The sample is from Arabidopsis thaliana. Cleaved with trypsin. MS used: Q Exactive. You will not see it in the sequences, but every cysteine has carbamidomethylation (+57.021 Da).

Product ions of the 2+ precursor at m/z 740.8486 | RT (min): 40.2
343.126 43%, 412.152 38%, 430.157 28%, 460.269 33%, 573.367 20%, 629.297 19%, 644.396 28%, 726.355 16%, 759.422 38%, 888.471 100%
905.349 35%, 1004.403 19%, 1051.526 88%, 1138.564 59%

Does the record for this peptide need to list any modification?
Yes, record acetylation on the N-terminus.

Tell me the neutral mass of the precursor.
1479.683 Da [(m/z − 1.00728) × 2].

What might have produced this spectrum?
(ac)-GNESYEDAIEALK - high, 99%

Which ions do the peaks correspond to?
460.27  y4+
573.37  y5+ +I
644.40  y6+ +A
759.42  y7+ +D
888.47  y8+ +E
1051.53  y9+ +Y
1138.56  y10+ +S
343.13  b3+ +(ac)-GNE
430.16  b4+ +S
412.15  b4-H2O+
1004.40  b9-NH3+

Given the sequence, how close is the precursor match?
Since the calculated m/z is 740.8437, the error works out to +6.6 ppm.

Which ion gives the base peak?
The signal at m/z 888.471 corresponds to y8+, namely the last 8 residues (EDAIEALK), charge 1+.

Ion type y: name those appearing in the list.
y4, y5, y6, y7, y8, y9 and y10.

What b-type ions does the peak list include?
b3 and b4.